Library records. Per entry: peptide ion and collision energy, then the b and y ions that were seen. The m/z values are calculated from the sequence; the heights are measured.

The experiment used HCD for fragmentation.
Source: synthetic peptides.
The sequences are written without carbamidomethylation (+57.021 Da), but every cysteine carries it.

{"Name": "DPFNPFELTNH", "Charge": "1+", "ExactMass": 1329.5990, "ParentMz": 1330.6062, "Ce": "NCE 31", "mz_array": [156.077,270.120,360.155,371.167,474.198,484.251,571.251,613.294,718.320,847.362,857.415,960.446,971.458,1061.494,1215.579], "intensity_array": [20,22,20,43,68,46,19,37,14,42,100,38,26,21,51], "ion": ["y1","y2","b3","y3","b4","y4","b5","y5","b6","b7","y7","b8","y8","b9","y10"]}

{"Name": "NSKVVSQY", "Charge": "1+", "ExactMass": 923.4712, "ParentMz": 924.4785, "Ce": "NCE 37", "mz_array": [182.081,202.082,310.140,330.177,397.172,429.246,528.314,615.346,723.404], "intensity_array": [2,19,3,40,3,100,18,3,2], "ion": ["y1","b2","y2","b3","y3","b4","b5","b6","y6"]}

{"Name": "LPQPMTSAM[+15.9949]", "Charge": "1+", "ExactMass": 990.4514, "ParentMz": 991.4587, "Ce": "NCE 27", "mz_array": [166.053,211.144,237.090,324.122,339.203,425.170,436.255,556.211,567.296,653.263,668.344,755.376,781.322,826.413,878.375], "intensity_array": [4,3,2,4,11,8,4,1,17,100,13,9,8,18,18], "ion": ["y1","b2","y2","y3","b3","y4","b4","y5","b5","y6","b6","b7","y7","b8","y8"]}

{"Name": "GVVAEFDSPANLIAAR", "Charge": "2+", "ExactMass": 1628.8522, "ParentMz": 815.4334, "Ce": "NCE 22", "mz_array": [157.097,175.119,246.156,256.166,317.193,327.203,413.251,430.277,456.245,456.767,543.361,587.814,603.314,652.336,657.404,687.854,718.341,737.388,786.923,805.373,825.494,902.425,912.526,973.463,1027.553,1087.505,1174.621,1200.589,1303.664,1313.674,1374.701,1384.711,1455.748,1473.770], "intensity_array": [6,10,16,47,50,34,1,20,56,1,8,6,37,8,7,27,23,32,1,35,100,1,66,3,88,3,92,10,46,15,27,5,4,1], "ion": ["b2","y1","y2","b3","y3","b4","y8^2","y4","b5","y9^2","y5","y11^2","b6","y12^2","y6","y13^2","b7","y14^2","y15^2","b8","y8","b9","y9","b10","y10","b11","y11","b12","y12","b13","y13","b14","b15","y14"]}

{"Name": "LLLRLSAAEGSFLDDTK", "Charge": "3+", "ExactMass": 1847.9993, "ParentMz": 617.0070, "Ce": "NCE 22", "mz_array": [147.113,227.175,363.187,369.687,419.779,478.214,484.300,512.811,556.327,591.298,738.367,767.514,811.923,825.399,838.551,868.465,882.420,967.594,1011.463], "intensity_array": [21,43,12,20,20,43,51,36,21,77,64,37,100,23,52,33,81,31,19], "ion": ["y1","b2","y3","y6^2","b8^2","y4","b9^2","b10^2","b11^2","y5","y6","b7","y15^2","y7","b8","y16^2","y8","b9","y9"]}

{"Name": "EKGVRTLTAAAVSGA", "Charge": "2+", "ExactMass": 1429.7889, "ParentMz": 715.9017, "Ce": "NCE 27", "mz_array": [147.076,234.108,258.145,333.177,514.298,549.817,599.351,642.867,671.378,1027.589,1098.627,1197.695], "intensity_array": [8,35,11,21,14,100,93,29,34,17,47,28], "ion": ["y2","y3","b2","y4","b10^2","b11^2","b12^2","b13^2","b14^2","b10","b11","b12"]}

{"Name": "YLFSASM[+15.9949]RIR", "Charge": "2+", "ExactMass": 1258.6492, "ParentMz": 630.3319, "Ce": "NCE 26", "mz_array": [175.119,277.155,288.203,418.724,424.223,492.258,543.276,548.800,678.372,836.441,972.461,983.509,1085.545], "intensity_array": [100,97,15,16,10,42,13,19,10,15,13,13,58], "ion": ["y1","b2","y2","y7^2","b3","y8^2","b9^2","y9^2","y5","y7","b8","y8","b9"]}

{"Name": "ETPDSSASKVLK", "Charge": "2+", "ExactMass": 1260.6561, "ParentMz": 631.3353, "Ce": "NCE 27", "mz_array": [147.113,231.098,260.197,359.265,410.250,443.177,467.764,487.360,501.741,516.290,530.209,566.814,574.392,617.241,645.429,688.278,732.461,775.310,819.493,934.520,1002.474,1031.573,1115.558], "intensity_array": [3,6,2,1,2,1,1,1,1,100,1,6,2,1,2,1,3,1,6,4,1,17,1], "ion": ["y1","b2","y2","y3","y8^2","b4","y9^2","y4","b10^2","y10^2","b5","y11^2","y5","b6","y6","b7","y7","b8","y8","y9","b10","y10","b11"]}

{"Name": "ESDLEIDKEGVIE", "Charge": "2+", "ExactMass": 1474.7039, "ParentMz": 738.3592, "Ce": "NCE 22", "mz_array": [148.060,217.082,261.145,332.109,360.213,445.193,516.266,558.756,572.808,574.235,608.291,630.322,664.833,674.372,687.320,789.399,802.346,902.483,930.441,1031.526,1059.484,1116.505,1144.610,1215.574,1259.637,1328.658], "intensity_array": [28,5,100,23,2,17,1,5,1,31,24,1,18,9,17,40,6,47,2,32,4,9,6,66,4,7], "ion": ["y1","b2","y2","b3","y3","b4","y9^2","b10^2","y10^2","b5","b11^2","y11^2","b12^2","y6","b6","y7","b7","y8","b8","y9","b9","b10","y10","b11","y11","b12"]}

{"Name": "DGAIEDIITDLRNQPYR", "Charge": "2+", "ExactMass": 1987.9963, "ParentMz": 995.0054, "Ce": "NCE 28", "mz_array": [175.119,244.093,357.177,435.235,601.246,638.344,677.337,694.886,714.330,752.399,827.415,873.463,908.981,928.462,937.492,946.522,1043.489], "intensity_array": [13,6,3,7,6,2,3,55,13,15,9,13,7,3,100,44,10], "ion": ["y1","b3","b4","y3","b6","y10^2","y5","y11^2","b7","y12^2","b8","y14^2","y15^2","b9","y16^2","y7","b10"]}

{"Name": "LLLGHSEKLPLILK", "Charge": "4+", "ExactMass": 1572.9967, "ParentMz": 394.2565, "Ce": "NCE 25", "mz_array": [147.113,227.175,260.197,267.674,292.213,340.259,348.755,373.281,393.248,401.248,412.255,412.802,439.758,449.950,486.365,487.645,520.839,544.827,583.418,589.369,601.369,617.880,657.911,674.422,696.502,824.597,878.509,953.639,1040.671,1088.646], "intensity_array": [16,33,15,1,53,1,8,17,12,1,14,3,12,100,11,47,7,16,83,9,13,89,2,45,6,1,5,2,4,3], "ion": ["y1","b2","y2","b5^2","y5^2","b3","y6^2","y3","y10^3","b11^3","y11^3","y7^2","b8^2","y12^3","y4","y13^3","y9^2","b10^2","y5","y10^2","b11^2","y11^2","b12^2","y12^2","y6","y7","b8","y8","y9","b10"]}

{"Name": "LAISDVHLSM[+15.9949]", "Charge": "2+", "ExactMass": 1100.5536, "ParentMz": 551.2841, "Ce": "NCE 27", "mz_array": [166.053,185.128,253.085,298.213,366.169,368.703,385.245,402.681,459.223,468.761,494.742,500.271,503.228,599.340,602.297,717.324,736.399,804.356,849.483,917.440,936.515,988.477], "intensity_array": [10,74,6,10,3,1,3,1,40,1,2,2,14,1,17,21,5,100,2,73,4,25], "ion": ["y1","b2","y2","b3","y3","b7^2","b4","y7^2","y8^2","b9^2","y9^2","b5","y4","b6","y5","y6","b7","y7","b8","y8","b9","y9"]}